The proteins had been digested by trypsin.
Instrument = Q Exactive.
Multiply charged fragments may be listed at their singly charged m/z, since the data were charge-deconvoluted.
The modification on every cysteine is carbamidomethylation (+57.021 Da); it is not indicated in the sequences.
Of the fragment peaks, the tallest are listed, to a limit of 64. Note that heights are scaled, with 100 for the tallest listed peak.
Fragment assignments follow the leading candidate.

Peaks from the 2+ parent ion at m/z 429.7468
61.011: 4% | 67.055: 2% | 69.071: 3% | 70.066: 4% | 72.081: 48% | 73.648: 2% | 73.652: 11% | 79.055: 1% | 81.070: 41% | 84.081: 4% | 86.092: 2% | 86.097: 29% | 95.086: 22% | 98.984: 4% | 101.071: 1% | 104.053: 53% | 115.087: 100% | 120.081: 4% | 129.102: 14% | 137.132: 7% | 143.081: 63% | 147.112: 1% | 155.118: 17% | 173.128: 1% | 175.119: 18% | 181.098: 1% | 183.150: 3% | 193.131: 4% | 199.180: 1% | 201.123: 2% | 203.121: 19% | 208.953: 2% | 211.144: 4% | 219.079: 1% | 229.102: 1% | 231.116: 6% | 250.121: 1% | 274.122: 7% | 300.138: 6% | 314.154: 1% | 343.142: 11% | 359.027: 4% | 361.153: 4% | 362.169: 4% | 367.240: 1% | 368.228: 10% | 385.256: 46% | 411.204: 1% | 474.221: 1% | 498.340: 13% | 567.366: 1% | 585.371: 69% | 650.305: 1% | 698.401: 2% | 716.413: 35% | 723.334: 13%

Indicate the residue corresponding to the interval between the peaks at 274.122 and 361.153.
Gap 87.031: serine (S), residue mass 87.032.

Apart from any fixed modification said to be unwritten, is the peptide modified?
Yes. Mods: carbamylation on the N-terminus.

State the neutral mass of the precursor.
857.479 Da, the result of (m/z minus 1.00728) times 2.

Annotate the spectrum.
175.119 (y1 +R), 385.256 (y3 +PI), 498.340 (y4 +L), 585.371 (y5 +S), 716.413 (y6 +M), 143.081 (b1 +[Carbamyl]-V), 274.122 (b2 +M), 361.153 (b3 +S), 368.228 (y3-NH3), 567.366 (y5-H2O), 698.401 (y6-H2O), 343.142 (b3-H2O), 115.087 (a1), 173.128 (SL-CO internal), 183.150 (LP-CO internal), 201.123 (SL internal), 211.144 (LP internal), 219.079 (MS internal), 70.066 (imm(P)), 72.081 (imm(V)), 86.097 (imm(L/I)), 104.053 (imm(M))

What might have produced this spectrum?
[Carbamyl]-VMSLPIR
Estimated confidence: probable, 85%
Alternative assignments: something unlisted [outside chance, 15%]

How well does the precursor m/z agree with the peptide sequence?
The error is -0.3 ppm, given a calculated m/z of 429.7469.

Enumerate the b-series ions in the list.
b1, b2 and b3.

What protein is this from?
Vitellogenin (NEMVEDRAFT_v1g205229, A7S177), residues 1295 to 1301.